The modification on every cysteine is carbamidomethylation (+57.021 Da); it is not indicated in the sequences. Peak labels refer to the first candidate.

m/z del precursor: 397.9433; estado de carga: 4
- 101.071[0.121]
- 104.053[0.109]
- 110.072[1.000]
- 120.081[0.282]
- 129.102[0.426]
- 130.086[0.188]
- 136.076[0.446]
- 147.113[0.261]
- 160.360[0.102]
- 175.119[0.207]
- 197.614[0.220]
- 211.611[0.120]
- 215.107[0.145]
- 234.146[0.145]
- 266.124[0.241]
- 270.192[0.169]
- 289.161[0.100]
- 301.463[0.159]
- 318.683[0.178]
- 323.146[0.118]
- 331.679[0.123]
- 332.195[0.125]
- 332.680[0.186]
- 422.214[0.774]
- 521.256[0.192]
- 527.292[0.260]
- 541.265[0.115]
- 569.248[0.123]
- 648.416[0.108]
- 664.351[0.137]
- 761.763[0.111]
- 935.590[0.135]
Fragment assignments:
147.11,y1
234.15,y2
270.19,b2
527.29,b4
664.35,b5
332.68,b5^2+
129.10,y1-H2O
130.09,y1-NH3
266.12,int(QH)
101.07,imm Q
110.07,imm H
120.08,imm F
136.08,imm Y
Putative peptide: RIEQHYFEDHSK
Confidence: strong
Mods: none
Error: +0.7 ppm
Intensity explained: 54%
Bonds covered: 5 of 11
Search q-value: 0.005
Precursor neutral mass: 1587.744 Da

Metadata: This sample is of Sus scrofa domesticus origin. Proteins were subjected to digestion with trypsin. Mass spectrometer Q Exactive HF, fragmentation HCD.